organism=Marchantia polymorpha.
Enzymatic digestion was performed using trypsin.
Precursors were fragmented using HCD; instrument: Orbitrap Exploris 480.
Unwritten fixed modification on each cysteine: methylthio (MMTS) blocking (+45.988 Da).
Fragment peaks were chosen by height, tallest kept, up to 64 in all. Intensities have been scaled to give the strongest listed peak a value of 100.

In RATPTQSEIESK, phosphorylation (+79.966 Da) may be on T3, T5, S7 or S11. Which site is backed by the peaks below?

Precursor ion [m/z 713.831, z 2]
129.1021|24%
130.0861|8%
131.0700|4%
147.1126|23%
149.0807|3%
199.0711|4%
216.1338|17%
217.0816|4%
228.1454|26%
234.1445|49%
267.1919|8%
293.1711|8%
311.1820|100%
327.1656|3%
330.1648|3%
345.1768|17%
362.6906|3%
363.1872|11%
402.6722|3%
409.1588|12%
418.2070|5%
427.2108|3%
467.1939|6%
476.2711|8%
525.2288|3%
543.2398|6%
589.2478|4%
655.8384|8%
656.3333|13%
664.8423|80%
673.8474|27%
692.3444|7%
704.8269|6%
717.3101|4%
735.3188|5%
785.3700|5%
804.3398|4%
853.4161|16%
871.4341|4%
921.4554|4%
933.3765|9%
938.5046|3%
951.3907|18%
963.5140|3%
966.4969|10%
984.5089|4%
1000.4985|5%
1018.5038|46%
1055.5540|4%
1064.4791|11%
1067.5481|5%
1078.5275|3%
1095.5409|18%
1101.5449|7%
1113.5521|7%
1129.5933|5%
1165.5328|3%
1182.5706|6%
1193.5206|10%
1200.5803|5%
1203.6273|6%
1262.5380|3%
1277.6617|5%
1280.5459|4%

The site that agrees with b3 at 409.1588, y8 at 921.4554 and y9 at 1018.5038 is T3 and not T5. T3, not S7, is consistent with b3 at 409.1588, y6 at 692.3444 and y9 at 1018.5038. Checked against y2 at 234.1445, b8 at 951.3907 and y9 at 1018.5038: T3 fits, no fit for S11. The modification resides on T3; written in full, RAT(ph)PTQSEIESK.

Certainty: 99%
Labelled peaks: 129.1021 y1-18 | 130.0861 y1-17 | 147.1126 y1 | 199.0711 int(SE-18) | 216.1338 y2-18 | 217.0816 int(SE) | 228.1454 b2 | 234.1445 y2 | 311.1820 b3-98 | 327.1656 int(PTQ) | 330.1648 int(SEI) | 345.1768 y3-18 | 362.6906 b7-98^2 | 363.1872 y3 | 402.6722 b7-18^2 | 409.1588 b3 | 427.2108 b8-98^2 | 467.1939 b8-18^2 | 476.2711 y4 | 543.2398 int(PTQSE) | 589.2478 b5-18 | 664.8423 prec-98^2 | 692.3444 y6 | 704.8269 prec-18^2 | 717.3101 b6-18 | 735.3188 b6 | 804.3398 b7-18 | 853.4161 b8-98 | 921.4554 y8 | 933.3765 b8-18 | 951.3907 b8 | 966.4969 b9-98 | 1000.4985 y9-18 | 1018.5038 y9 | 1064.4791 b9 | 1095.5409 b10-98 | 1101.5449 y10-98 | 1182.5706 b11-98 | 1193.5206 b10 | 1262.5380 b11-18 | 1280.5459 b11